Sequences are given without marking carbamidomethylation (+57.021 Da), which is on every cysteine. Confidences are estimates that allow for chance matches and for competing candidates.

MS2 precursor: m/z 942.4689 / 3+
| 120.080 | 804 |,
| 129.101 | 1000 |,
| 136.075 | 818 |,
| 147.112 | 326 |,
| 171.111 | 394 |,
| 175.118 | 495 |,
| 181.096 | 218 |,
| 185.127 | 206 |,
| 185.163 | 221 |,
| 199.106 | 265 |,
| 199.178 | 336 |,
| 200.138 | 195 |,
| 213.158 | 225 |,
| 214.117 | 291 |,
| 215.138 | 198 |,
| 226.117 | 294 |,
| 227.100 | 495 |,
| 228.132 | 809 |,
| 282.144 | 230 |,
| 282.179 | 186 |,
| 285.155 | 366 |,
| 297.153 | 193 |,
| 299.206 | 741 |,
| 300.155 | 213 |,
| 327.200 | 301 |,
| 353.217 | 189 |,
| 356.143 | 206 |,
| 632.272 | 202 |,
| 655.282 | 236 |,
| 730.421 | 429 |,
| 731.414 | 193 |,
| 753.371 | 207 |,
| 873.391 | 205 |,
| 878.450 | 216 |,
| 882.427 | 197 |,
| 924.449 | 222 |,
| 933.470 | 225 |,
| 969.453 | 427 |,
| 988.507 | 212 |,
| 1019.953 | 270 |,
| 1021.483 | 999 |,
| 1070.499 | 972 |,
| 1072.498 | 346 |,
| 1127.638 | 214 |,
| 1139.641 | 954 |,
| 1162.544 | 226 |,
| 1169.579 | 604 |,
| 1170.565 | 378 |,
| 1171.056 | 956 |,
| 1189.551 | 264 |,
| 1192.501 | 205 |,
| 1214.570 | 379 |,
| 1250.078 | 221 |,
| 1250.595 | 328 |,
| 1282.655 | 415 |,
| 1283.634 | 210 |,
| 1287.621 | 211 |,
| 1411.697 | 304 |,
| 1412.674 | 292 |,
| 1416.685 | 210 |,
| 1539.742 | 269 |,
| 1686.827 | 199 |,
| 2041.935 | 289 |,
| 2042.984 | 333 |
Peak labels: y1+ +R = 175.118 | y7+ = 882.427 | y8+ +S = 969.453 | y9+ +T = 1070.499 | y10+ +V = 1169.579 | y11+ +L = 1282.655 | y12+ +E = 1411.697 | y13+ +Q = 1539.742 | y14+ +F = 1686.827 | y17+ +PEE = 2041.935 | y17++ = 1021.483 | y20++ +PTT = 1171.056 | y21++ +S = 1214.570 | y22++ +A = 1250.078 | b2+ +LG = 171.111 | b3+ +G = 228.132 | b4+ +V = 327.200 | y20-NH3++ = 1162.544 | a3+ = 200.138 | a4+ = 299.206 | int(PT-H2O) = 181.096 | int(LV-CO) = 185.163 | int(PT) = 199.106 | int(LV) = 213.158 | int(GGV) = 214.117 | int(PE) = 227.100 | int(PTT-H2O) = 282.144 | int(GGVA) = 285.155 | int(PTT) = 300.155 | int(PEE) = 356.143 | imm(F) = 120.080 | imm(Y) = 136.075
Match: LGGVASPTTPEEFQELVTSESEKYAR (prob. 99%)
Modified residues: none | Theoretical neutral mass: 2824.3767 Da | Neutral mass: 2824.385 Da

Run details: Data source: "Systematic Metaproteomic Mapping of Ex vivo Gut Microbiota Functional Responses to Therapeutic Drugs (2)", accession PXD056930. The sample: organism: human gut metagenome; material: feces (ex vivo cultured gut microbiota). enzyme=trypsin. Instrument: Orbitrap Exploris 480 (fragmentation by HCD).